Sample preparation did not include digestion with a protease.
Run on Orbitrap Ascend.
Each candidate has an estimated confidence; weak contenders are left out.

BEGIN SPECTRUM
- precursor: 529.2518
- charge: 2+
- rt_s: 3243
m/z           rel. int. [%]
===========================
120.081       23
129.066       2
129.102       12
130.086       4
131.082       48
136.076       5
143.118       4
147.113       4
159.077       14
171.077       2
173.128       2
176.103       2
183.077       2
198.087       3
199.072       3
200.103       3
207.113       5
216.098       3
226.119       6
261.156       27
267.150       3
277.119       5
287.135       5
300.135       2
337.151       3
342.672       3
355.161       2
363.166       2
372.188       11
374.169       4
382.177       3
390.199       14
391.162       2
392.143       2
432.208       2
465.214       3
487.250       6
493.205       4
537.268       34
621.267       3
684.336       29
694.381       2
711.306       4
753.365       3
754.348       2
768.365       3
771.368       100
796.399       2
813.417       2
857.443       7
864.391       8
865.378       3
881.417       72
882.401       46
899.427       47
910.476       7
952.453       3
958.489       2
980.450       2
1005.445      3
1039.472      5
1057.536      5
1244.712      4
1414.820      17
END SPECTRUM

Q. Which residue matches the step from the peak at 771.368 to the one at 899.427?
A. The interval measures 128.059 and matches glutamine (Q), residue mass 128.059.

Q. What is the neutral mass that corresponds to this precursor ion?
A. Subtract 1.00728 from the m/z and multiply the result by 2: 1056.489 Da.

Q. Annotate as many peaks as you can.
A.
147.113	y1+ +K
261.156	y2+ +N
390.199	y3+ +E
537.268	y4+ +F
684.336	y5+ +F
342.672	y5++
771.368	y6+ +S
899.427	y7+ +Q
159.077	b2+ +SA
287.135	b3+ +Q
374.169	b4+ +S
129.102	y1-H2O+
130.086	y1-NH3+
372.188	y3-H2O+
753.365	y6-H2O+
754.348	y6-NH3+
881.417	y7-H2O+
882.401	y7-NH3+
952.453	y8-H2O+
131.082	a2+
198.087	QS-H2O internal
200.103	AQ internal
216.098	QS internal
277.119	FE internal
363.166	QSF internal
382.177	SFF internal
391.162	FEN internal
120.081	imm. F

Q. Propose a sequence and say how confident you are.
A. SAQSFFENK (prob. 0.99)

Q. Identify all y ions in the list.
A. y1, y2, y3, y4, y5, y6 and y7.

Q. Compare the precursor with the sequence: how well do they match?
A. Theoretical m/z 529.2511; mass error +1.3 ppm.

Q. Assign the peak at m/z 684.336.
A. The ion at m/z 684.336 is y5+, corresponding to the last 5 residues (FFENK), charge 1+.

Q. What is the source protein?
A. ATP-dependent zinc metalloprotease YME1L1 (YME1L1, Q96TA2), residues 158 to 166.